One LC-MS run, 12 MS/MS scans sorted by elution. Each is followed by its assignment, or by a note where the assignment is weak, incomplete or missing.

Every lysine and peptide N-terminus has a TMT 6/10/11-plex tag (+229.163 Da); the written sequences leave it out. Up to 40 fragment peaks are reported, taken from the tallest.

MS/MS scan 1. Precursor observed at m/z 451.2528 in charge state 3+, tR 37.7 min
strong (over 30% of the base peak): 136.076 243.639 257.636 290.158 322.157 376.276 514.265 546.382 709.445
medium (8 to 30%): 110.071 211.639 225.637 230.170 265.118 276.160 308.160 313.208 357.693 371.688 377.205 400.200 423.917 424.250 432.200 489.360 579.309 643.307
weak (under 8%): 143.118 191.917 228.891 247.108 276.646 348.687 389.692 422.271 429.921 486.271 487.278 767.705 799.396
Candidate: M[Oxidation]HEYGIK [99%]
Mods: oxidation on M1
Explained intensity: 64%
Matched peaks: y(1) at 376.276; y(2) at 489.360; y(3) at 546.382; y(4) at 709.445; b(1) at 377.205; b(2) at 514.265; b(2)²⁺ at 257.636; b(3) at 643.307; b(3)²⁺ at 322.157; b(5)²⁺ at 432.200; b(3)-CH4SO at 579.309; b(5)-CH4SO at 799.396; a(2) at 486.271; parent-CH4SO³⁺ at 429.921; H immonium at 110.071; Y immonium at 136.076; cleaved tag at 230.170

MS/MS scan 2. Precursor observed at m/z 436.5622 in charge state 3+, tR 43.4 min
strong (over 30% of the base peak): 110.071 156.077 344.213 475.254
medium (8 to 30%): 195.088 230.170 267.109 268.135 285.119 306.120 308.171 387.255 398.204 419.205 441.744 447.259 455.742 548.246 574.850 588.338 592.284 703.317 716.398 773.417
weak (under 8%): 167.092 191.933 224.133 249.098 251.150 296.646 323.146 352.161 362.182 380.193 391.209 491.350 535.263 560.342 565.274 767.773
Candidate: NMIQGHLEH [99%]
Mods: only the fixed ones
Explained intensity: 84%
Matched peaks: y(1) at 156.077; y(2) at 285.119; y(3) at 398.204; y(4) at 535.263; y(4)²⁺ at 268.135; y(5) at 592.284; y(5)²⁺ at 296.646; b(1) at 344.213; b(2) at 475.254; b(3) at 588.338; b(4) at 716.398; b(5) at 773.417; b(6)²⁺ at 455.742; y(2)-H2O at 267.109; y(3)-H2O at 380.193; y(6)-NH3 at 703.317; y(6)-NH3²⁺ at 352.161; a(2) at 447.259; a(3) at 560.342; int GH-CO at 167.092; int GH at 195.088; int HL at 251.150; int GHL at 308.171; int QGH at 323.146; H immonium at 110.071; cleaved tag at 230.170

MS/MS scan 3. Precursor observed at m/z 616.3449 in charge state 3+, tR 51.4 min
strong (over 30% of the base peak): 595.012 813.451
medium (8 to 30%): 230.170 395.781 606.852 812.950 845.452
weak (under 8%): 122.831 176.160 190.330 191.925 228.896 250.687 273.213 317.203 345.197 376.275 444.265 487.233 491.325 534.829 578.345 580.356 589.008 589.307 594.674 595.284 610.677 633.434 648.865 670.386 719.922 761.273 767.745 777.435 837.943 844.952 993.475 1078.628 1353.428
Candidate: DVTM[Oxidation]SYDGKK [90%]
Mods: oxidation on M4
Explained intensity: 54%
Matched peaks: y(1) at 376.275; y(3)²⁺ at 395.781; y(5)²⁺ at 534.829; y(6)²⁺ at 578.345; b(1) at 345.197; b(2) at 444.265; b(7)-CH4SO at 993.475; a(1) at 317.203; parent-CH4SO³⁺ at 595.012; cleaved tag at 230.170

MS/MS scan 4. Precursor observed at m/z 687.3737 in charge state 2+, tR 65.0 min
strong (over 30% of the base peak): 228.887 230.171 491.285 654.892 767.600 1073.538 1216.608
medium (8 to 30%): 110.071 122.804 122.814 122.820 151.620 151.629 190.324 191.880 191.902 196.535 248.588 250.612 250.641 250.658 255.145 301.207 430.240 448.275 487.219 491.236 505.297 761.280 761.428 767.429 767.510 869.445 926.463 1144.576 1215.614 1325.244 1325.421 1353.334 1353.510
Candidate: AFGPVNESAPR [90%]
Mods: only the fixed ones
Explained intensity: 25%
Matched peaks: y(4) at 430.240; y(8) at 869.445; y(9) at 926.463; y(10) at 1073.538; b(1) at 301.207; b(2) at 448.275; b(3) at 505.297; y(2)-NH3 at 255.145; cleaved tag at 230.171

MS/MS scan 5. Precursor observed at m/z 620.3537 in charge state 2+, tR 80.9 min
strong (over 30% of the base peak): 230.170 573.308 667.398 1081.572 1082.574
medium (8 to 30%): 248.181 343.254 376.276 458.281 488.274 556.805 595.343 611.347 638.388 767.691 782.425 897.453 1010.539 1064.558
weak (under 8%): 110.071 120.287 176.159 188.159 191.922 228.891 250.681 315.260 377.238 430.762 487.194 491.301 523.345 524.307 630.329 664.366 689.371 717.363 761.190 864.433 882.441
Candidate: LDDGSFK [99%]
Mods: only the fixed ones
Explained intensity: 43%
Matched peaks: y(1) at 376.276; y(2) at 523.345; y(4) at 667.398; y(5) at 782.425; y(6) at 897.453; b(1) at 343.254; b(2) at 458.281; b(3) at 573.308; b(4) at 630.329; b(5) at 717.363; b(6) at 864.433; a(1) at 315.260; a(5) at 689.371; parent-H2O²⁺ at 611.347; cleaved tag at 230.170

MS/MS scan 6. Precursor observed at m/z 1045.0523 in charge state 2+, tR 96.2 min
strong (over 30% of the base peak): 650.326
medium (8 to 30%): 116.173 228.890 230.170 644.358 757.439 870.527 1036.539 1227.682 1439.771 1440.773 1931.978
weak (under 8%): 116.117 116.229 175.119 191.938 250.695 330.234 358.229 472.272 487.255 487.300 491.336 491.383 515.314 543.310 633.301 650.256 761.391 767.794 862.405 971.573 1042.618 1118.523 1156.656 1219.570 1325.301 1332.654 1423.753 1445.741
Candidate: GANATILTANAPDPTGYGR [99%]
Mods: only the fixed ones
Explained intensity: 76%
Matched peaks: y(1) at 175.119; y(6) at 650.326; y(8) at 862.405; y(11) at 1118.523; y(12) at 1219.570; y(13) at 1332.654; y(14) at 1445.741; b(2) at 358.229; b(3) at 472.272; b(4) at 543.310; b(5) at 644.358; b(6) at 757.439; b(7) at 870.527; b(8) at 971.573; b(9) at 1042.618; b(10) at 1156.656; b(11) at 1227.682; b(13) at 1439.771; y(6)-NH3 at 633.301; a(2) at 330.234; a(4) at 515.314; parent-NH3²⁺ at 1036.539; cleaved tag at 230.170; b(13)+i at 1440.773

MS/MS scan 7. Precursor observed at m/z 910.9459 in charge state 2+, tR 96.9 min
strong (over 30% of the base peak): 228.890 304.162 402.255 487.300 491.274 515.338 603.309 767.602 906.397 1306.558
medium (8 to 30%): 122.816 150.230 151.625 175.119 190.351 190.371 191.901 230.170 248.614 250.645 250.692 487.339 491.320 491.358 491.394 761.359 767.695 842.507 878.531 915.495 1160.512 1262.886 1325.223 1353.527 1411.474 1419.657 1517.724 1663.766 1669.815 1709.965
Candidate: TAIPTSDGMDALDER [90%]
Mods: only the fixed ones
Explained intensity: 46%
Matched peaks: y(1) at 175.119; y(2) at 304.162; y(5) at 603.309; y(8) at 906.397; y(12) at 1306.558; b(2) at 402.255; b(3) at 515.338; b(7) at 915.495; b(13) at 1517.724; a(3) at 487.339; cleaved tag at 230.170

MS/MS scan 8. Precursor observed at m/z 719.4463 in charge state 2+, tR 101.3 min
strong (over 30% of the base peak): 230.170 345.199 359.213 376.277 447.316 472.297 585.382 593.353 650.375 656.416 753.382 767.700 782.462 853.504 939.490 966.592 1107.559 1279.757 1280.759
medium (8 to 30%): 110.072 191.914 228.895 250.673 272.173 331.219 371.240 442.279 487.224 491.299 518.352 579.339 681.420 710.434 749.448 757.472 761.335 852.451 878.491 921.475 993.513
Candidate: ELLATYAAK [90%]
Mods: only the fixed ones
Explained intensity: 44%
Matched peaks: y(1) at 376.277; y(2) at 447.316; y(3) at 518.352; y(4) at 681.420; y(5) at 782.462; y(6) at 853.504; y(7) at 966.592; b(1) at 359.213; b(2) at 472.297; b(3) at 585.382; b(4) at 656.416; b(5) at 757.472; a(1) at 331.219; parent-H2O²⁺ at 710.434; cleaved tag at 230.170

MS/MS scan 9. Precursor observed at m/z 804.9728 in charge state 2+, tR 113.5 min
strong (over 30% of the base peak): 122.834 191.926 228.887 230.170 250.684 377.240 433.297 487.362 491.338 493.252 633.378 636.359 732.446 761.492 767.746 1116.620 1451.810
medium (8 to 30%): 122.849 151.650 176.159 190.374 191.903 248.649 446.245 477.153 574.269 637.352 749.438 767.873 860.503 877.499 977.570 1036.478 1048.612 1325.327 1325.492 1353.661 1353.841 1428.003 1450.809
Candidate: FTSALQVAEGK [99%]
Mods: only the fixed ones
Explained intensity: 26%
Matched peaks: y(2) at 433.297; y(4) at 633.378; y(5) at 732.446; y(6) at 860.503; b(1) at 377.240; b(4) at 636.359; b(5) at 749.438; b(6) at 877.499; cleaved tag at 230.170

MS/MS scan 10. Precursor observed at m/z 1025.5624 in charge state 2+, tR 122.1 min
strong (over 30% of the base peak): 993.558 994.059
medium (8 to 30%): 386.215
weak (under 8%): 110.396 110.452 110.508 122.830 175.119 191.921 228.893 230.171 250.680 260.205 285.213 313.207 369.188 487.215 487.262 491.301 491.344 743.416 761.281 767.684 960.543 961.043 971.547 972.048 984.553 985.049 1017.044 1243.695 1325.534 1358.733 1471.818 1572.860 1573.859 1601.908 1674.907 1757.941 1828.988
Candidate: M[Oxidation]TTLDTSTIQTLIPNR [90%]
Mods: oxidation on M1
Explained intensity: 67%
Matched peaks: y(1) at 175.119; y(3) at 386.215; y(11) at 1243.695; y(12) at 1358.733; y(13) at 1471.818; y(14) at 1572.860; y(3)-NH3 at 369.188; b(5)-CH4SO at 743.416; parent-CH4SO²⁺ at 993.558; parent-NH3²⁺ at 1017.044; cleaved tag at 230.171; parent-CH4SO²⁺+i at 994.059; y(14)+i at 1573.859

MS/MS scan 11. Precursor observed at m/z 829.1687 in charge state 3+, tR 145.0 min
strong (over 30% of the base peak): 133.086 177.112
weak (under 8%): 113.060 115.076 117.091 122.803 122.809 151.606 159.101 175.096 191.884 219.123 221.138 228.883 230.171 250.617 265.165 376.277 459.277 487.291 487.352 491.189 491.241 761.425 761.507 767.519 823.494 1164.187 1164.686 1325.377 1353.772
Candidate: GATPLAETLEGLQELKK [60%]; or other [40%]
Matched peaks: y(1) at 376.277; b(3) at 459.277; parent-NH3³⁺ at 823.494; cleaved tag at 230.171

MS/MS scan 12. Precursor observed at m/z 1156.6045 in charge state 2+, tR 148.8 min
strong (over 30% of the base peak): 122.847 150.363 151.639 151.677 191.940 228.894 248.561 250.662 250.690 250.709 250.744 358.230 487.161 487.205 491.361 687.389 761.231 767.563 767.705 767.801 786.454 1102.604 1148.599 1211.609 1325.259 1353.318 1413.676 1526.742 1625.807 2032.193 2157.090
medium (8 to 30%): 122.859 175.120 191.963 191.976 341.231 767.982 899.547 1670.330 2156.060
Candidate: QLTDVLSDLYFAPTEQSR [90%]
Mods: only the fixed ones
Explained intensity: 24%
Matched peaks: y(1) at 175.120; y(10) at 1211.609; y(12) at 1413.676; y(13) at 1526.742; y(14) at 1625.807; b(1) at 358.230; b(4) at 687.389; b(5) at 786.454; b(6) at 899.547

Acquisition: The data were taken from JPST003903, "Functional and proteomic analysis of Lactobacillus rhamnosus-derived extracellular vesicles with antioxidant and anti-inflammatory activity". This sample is of Lacticaseibacillus rhamnosus origin. Conditions of this sample: strain: BS-Pro-8 (KCTC 15876BP); material: bacterial vesicles (extracellular vesicles and cell-derived vesicles, pooled); method: TMT 6-plex, nano-LC C18, Orbitrap Exploris 480; tmt channels: extracellular vesicles and cell-derived vesicles. Digestion was done with trypsin. Which fragmentation method? HCD.